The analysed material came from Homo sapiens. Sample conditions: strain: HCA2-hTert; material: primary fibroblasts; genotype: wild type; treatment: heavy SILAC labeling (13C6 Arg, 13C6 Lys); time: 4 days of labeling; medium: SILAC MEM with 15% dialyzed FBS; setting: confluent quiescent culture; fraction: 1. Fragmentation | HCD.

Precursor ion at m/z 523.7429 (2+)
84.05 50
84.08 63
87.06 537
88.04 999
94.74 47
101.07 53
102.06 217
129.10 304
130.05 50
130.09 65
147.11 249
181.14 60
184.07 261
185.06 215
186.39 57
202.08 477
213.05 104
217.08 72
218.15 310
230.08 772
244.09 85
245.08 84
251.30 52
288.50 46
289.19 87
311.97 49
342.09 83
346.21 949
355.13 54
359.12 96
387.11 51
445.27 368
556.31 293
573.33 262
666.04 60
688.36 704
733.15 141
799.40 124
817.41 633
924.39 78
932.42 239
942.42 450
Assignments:
84.05: imm. E-18
84.08: imm. K-17
87.06: a1
88.04: imm. D
101.07: imm. Q
102.06: imm. E
129.10: y1-18
130.09: y1-17
147.11: y1
202.08: a2
213.05: b2-17
217.08: int DE-28
218.15: y2
230.08: b2
244.09: int DQ
245.08: int DE
289.19: y3
342.09: b3-17
346.21: y4
359.12: b3
445.27: y5
556.31: y6-17
573.33: y6
688.36: y7
799.40: y8-18
817.41: y8
932.42: y9
Proposed sequence: NDEDQVGAAK
Confidence: high, 99%
Error: +3.5 ppm
Explained intensity: 83%
Bonds covered: 9 of 9
Measured neutral mass: 1045.471 Da
Residues whose order the peaks leave open: none